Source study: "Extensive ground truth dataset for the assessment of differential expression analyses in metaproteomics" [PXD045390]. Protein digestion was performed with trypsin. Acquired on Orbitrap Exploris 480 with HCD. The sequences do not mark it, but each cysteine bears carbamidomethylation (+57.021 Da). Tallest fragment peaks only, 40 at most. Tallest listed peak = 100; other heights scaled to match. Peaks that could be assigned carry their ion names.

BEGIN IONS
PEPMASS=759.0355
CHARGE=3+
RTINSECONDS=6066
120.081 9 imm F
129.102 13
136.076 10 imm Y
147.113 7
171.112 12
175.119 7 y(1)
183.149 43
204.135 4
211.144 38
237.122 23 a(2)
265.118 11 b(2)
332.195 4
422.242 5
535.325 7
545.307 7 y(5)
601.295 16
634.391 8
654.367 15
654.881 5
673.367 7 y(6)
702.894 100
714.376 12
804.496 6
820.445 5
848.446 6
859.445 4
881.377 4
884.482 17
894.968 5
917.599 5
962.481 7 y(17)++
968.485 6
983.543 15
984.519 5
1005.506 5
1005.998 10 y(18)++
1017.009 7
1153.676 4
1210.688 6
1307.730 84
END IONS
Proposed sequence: TYSPSAVDKN(+0.98)LDYFQALADR (leaning)
Measured neutral mass: 2274.085 Da